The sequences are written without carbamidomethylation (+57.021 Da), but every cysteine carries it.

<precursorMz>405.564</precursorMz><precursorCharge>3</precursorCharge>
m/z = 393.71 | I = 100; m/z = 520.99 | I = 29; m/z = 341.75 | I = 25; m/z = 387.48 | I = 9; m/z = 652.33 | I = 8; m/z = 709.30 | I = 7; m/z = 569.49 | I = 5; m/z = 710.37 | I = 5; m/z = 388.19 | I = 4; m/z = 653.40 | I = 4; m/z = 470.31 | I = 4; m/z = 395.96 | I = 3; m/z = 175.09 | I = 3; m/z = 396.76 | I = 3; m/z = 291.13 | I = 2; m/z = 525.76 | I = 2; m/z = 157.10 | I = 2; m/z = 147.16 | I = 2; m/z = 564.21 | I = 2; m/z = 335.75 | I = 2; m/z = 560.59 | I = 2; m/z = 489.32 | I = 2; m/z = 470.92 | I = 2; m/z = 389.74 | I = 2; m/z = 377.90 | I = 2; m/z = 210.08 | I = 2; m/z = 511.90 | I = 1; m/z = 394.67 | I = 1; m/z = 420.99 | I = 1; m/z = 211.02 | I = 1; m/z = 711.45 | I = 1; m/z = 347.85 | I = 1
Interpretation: SSTVSIHDIKK
ID confidence: high
Modifications: none
Elemental formula: C52H91N15O18
Theoretical neutral mass: 1213.6667 Da
Intensity explained: 27%
Cleavages seen: 3 of 10
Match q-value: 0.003
Species: Trypanosoma brucei
Order not fixed by the main ion series: V4-D8, I9-K11
Fragment annotation: y9++ at 520.99; y9-H2O+++ at 341.75; y3 at 388.19; y8++ at 470.31; b2 at 175.09

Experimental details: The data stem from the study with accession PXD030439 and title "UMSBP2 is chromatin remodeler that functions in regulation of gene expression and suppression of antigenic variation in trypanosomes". Species sampled: Trypanosoma brucei. Conditions of this sample: material: cell lysate; treatment: affinity pull-down with TbUMSBP2 bait; extract: high-salt eluate, SDS-PAGE gel band, tryptic digest. Digestion was done with trypsin. Peptides were fragmented with CID and the spectra were recorded on LTQ Orbitrap. Fragment m/z values are accurate only to about 0.5.